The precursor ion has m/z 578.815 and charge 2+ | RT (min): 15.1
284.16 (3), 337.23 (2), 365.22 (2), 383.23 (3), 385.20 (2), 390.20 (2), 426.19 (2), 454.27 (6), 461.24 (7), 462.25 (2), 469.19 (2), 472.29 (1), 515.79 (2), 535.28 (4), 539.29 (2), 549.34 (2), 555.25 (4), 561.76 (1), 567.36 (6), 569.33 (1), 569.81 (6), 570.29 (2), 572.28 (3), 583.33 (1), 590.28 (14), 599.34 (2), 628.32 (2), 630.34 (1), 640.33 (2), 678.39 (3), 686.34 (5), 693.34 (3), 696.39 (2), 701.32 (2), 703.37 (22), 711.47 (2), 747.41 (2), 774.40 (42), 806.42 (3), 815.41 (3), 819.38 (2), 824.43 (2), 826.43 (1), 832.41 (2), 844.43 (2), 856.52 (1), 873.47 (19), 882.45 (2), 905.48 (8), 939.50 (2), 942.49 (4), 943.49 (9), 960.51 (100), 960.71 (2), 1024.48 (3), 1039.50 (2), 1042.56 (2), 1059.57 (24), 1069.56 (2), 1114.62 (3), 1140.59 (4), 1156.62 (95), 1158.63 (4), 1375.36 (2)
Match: PVSVAIEADQK (confidence 99%)
Chemical formula: C50H85N13O18 | Matched intensity: 81% | Bonds covered: 9 of 10 | Specificity: one end was not made by the enzyme
Peaks accounted for: 960.51 y9; 1156.62 precursor; 774.40 y7; 1059.57 y10; 703.37 y6; 873.47 y8; 590.28 y5; 943.49 y9-NH3; 461.24 y4; 569.81 precursor-H2O++; 454.27 b5; 567.36 b6; 686.34 y6-NH3; 942.49 y9-H2O; 383.23 b4; 678.39 b7-H2O; 572.28 y5-H2O; 284.16 b3; 549.34 b6-H2O; 570.29 precursor-NH3++; 882.45 b9; 696.39 b7; 390.20 y3; 365.22 b4-H2O; 1042.56 y10-NH3

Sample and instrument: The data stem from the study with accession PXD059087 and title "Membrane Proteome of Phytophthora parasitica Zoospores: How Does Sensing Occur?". Taxonomy: Phytophthora nicotianae. Recorded for this sample: material: zoospore flagella membrane fraction; time: zoospore stage; medium: V8 liquid medium, then 2% water agar for 7 days, zoospores released in water; extract: membrane-enriched (Mem-PER), SDS-PAGE gel band in-gel tryptic digest. Enzyme: trypsin. The mass spectrometer was timsTOF Pro.